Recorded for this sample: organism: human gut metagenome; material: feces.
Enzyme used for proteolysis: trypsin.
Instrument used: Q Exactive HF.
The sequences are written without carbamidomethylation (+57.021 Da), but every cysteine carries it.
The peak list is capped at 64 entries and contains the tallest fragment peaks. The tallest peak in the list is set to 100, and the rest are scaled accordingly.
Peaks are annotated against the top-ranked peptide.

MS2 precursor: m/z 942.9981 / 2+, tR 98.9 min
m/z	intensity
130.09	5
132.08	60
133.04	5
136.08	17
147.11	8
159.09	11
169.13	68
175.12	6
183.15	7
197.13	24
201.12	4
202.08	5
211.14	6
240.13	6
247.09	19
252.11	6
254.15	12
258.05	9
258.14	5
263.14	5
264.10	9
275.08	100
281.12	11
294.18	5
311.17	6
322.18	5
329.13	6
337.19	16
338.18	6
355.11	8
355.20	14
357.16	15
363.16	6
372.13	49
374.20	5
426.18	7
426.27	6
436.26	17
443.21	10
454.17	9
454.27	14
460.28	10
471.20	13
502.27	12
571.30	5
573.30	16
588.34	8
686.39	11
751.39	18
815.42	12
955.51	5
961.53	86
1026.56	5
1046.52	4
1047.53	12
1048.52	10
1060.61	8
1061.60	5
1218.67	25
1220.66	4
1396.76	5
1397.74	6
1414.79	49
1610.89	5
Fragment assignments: 147.11 -> y1+ +K, 460.28 -> y4+ +ALE, 588.34 -> y5+ +Q, 751.39 -> y6+ +Y, 961.53 -> y8+ +PI, 1060.61 -> y9+ +V, 1218.67 -> y11+ +GT, 1414.79 -> y13+ +PV, 1610.89 -> y15+ +PV, 275.08 -> b2+ +NC, 372.13 -> b3+ +P, 471.20 -> b4+ +V, 130.09 -> y1-NH3+, 258.14 -> y2-H2O+, 571.30 -> y5-NH3+, 1396.76 -> y13-H2O+, 1397.74 -> y13-NH3+, 258.05 -> b2-NH3+, 355.11 -> b3-NH3+, 454.17 -> b4-NH3+, 247.09 -> a2+, 443.21 -> a4+, 169.13 -> internal PV-CO, 183.15 -> internal PI-CO, 197.13 -> internal PV, 201.12 -> internal TV, 211.14 -> internal PI, 254.15 -> internal PVG, 294.18 -> internal PVP, 355.20 -> internal PVGT, 357.16 -> internal CPV, 363.16 -> internal YQA, 374.20 -> internal PIY, 454.27 -> internal PVGTV, 502.27 -> internal PIYQ, 573.30 -> internal PIYQA, 686.39 -> internal PIYQAL, 133.04 -> imm(C(cam)), 136.08 -> imm(Y)
Peptide matches:
1. NCPVPVGTVPIYQALEK (confidence 99%)
Theoretical neutral mass: 1883.9815 Da
Matched intensity: 74%
Backbone bonds with an ion: 10 of 16
Observed mass: 1883.982 Da
Order not fixed by the main ion series: N1-C2, P5-V6, G7-T8, P10-I11, A14-E16